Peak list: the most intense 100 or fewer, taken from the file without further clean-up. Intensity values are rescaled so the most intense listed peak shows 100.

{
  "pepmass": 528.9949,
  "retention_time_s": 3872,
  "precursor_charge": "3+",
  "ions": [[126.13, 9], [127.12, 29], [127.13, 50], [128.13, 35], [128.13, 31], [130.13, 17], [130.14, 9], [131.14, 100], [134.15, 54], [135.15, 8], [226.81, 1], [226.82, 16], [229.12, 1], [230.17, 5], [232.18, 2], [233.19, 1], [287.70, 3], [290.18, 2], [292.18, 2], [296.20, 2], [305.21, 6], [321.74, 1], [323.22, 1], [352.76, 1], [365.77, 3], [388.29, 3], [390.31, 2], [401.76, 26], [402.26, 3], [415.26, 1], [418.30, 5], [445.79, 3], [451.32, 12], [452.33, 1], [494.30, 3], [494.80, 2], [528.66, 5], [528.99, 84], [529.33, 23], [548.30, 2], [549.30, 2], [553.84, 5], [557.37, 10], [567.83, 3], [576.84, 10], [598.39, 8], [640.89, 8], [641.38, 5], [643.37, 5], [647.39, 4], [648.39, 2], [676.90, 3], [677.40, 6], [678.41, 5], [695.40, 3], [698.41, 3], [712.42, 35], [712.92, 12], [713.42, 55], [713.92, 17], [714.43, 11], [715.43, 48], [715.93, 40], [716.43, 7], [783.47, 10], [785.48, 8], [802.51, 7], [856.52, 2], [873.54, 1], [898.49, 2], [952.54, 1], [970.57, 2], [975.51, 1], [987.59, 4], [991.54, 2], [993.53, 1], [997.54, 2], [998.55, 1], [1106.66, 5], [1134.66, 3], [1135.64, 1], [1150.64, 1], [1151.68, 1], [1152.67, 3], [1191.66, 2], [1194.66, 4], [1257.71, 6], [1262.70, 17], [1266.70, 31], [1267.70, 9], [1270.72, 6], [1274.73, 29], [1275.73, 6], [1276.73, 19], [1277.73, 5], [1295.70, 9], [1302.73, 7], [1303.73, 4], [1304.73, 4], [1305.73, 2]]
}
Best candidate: (tmtpro)-LRIDANFK(tmtpro) (firm, 99%)
Share of listed intensity explained: 53%
Cleavages seen: 7 of 7
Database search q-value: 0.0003
Neutral mass: 1583.963 Da
Residues the ladder does not order: none
Marked peaks: [(126.13, "tag reporter"), (127.12, "tag reporter"), (127.13, "tag reporter"), (128.13, "tag reporter"), (128.13, "tag reporter"), (130.13, "tag reporter"), (130.14, "tag reporter"), (131.14, "tag reporter"), (134.15, "tag reporter"), (135.15, "tag reporter"), (287.70, "b2++"), (305.21, "intact tag"), (390.31, "a1"), (401.76, "b4++"), (402.26, "b4++ iso1"), (418.30, "b1"), (451.32, "y1"), (452.33, "y1 iso1"), (494.30, "b6++"), (494.80, "b6++ iso1"), (528.99, "precursor+++"), (529.33, "precursor+++ iso1"), (557.37, "b2-NH3"), (567.83, "b7++"), (598.39, "y2"), (695.40, "y3-NH3"), (783.47, "y4"), (785.48, "b4-NH3"), (802.51, "b4"), (856.52, "b5-NH3"), (873.54, "b5"), (898.49, "y5"), (970.57, "b6-NH3"), (987.59, "b6"), (1106.66, "a7"), (1134.66, "b7")]

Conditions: The digesting enzyme was trypsin. Spectra from Orbitrap Fusion Lumos.